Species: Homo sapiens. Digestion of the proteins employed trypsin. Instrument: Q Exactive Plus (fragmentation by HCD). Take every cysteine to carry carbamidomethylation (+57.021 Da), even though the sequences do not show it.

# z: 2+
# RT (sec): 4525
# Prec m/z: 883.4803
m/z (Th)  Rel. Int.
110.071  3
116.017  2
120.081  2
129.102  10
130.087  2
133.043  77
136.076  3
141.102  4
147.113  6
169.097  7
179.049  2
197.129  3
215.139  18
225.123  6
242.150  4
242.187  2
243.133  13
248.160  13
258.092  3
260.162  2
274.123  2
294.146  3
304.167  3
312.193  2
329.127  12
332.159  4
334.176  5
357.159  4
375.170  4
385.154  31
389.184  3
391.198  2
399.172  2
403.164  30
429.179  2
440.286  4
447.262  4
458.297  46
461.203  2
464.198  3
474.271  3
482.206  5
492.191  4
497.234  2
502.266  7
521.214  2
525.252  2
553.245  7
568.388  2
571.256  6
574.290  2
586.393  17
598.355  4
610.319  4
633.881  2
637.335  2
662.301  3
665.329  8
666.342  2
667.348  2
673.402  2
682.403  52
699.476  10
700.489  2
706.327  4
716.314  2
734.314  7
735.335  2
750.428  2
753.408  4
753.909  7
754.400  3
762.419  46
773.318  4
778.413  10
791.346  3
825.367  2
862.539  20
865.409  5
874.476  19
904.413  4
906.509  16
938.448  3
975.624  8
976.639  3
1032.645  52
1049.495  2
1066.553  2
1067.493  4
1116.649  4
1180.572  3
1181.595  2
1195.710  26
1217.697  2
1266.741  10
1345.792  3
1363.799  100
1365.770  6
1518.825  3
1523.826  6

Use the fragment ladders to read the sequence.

Precursor at m/z 883.4803 and 2+, hence neutral mass 1764.946 Da.

y-ion series, C-terminus onward, starting at 19.018 (water plus a proton):
y1 147.113: +128.095 = K
y2 248.160: +101.047 = T
y4 458.297: +210.137 = maybe L/I + P; order not shown
y5 586.393: +128.096 = K
y6 699.476: +113.083 = L/I
y7 862.539: +163.063 = Y
y8 975.624: +113.085 = L/I
y9 1032.645: +57.021 = G
y10 1195.710: +163.065 = Y
y11 1266.741: +71.031 = A
y12 1363.799: +97.058 = P
y13 1523.826: +160.027 = C(+57.02)
Subtracting the last y ion from MH+: 242.13 = maybe E + L/I, or K + N; order not shown

b series, N-terminal end first, starting from the mass of a proton (1.007):
b2 243.133: +242.126 = maybe E + L/I, or K + N; order not shown
b3 403.164: +160.031 = C(+57.02)
b5 571.256: +168.092 = maybe A + P; order not shown
b6 734.314: +163.058 = Y
b7 791.346: +57.032 = G
b9 1067.493: +276.147 = maybe L/I + Y; order not shown
b10 1180.572: +113.079 = L/I

Together the steps give [242.126 Da]CPAYGLYLK[210.137 Da]TK, with each open stretch written as its mass. I and L are not distinguished.

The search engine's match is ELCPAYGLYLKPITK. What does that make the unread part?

242.126: EL, 242.127 by calculation
210.137: PI, 210.137 by calculation
The peptide's calculated mass is 1764.948 Da.

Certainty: firm, 99%
Assigned peaks:
y12: 1363.799
imm(C(cam)): 133.043
y9: 1032.645
y12(2+): 682.403
y13(2+): 762.419
y4: 458.297
b3-H2O: 385.154
b3: 403.164
y10: 1195.710
y7: 862.539
precursor-H2O(2+): 874.476
a2: 215.139
y5: 586.393
y2: 248.160
b2: 243.133
int CPA: 329.127
y6: 699.476
y1-H2O: 129.102
y11: 1266.741
int PAYGLY: 665.329
y8: 975.624
b5-H2O: 553.245
b6: 734.314
int PAYGL: 502.266
int PA: 169.097
y13-NH3(2+): 753.909
y1: 147.113
b5: 571.256
y13: 1523.826
b2-H2O: 225.123
int YGL: 334.176
b4-H2O: 482.206
b9: 1067.493
int GLYL: 447.262
y13-H2O(2+): 753.408
int PAY: 332.159
int CPAY: 492.191
y10(2+): 598.355
a3: 375.170
y4-H2O: 440.286
int PA-CO: 141.102
a6: 706.327
imm(Y): 136.076
int PAYG: 389.184
y12-H2O: 1345.792
b7: 791.346
b10: 1180.572
int CP: 258.092
y12-H2O(2+): 673.402
int LC: 274.123
y1-NH3: 130.087
int LK: 242.187
int PIT: 312.193
b6-H2O: 716.314
y11(2+): 633.881
y5-H2O: 568.388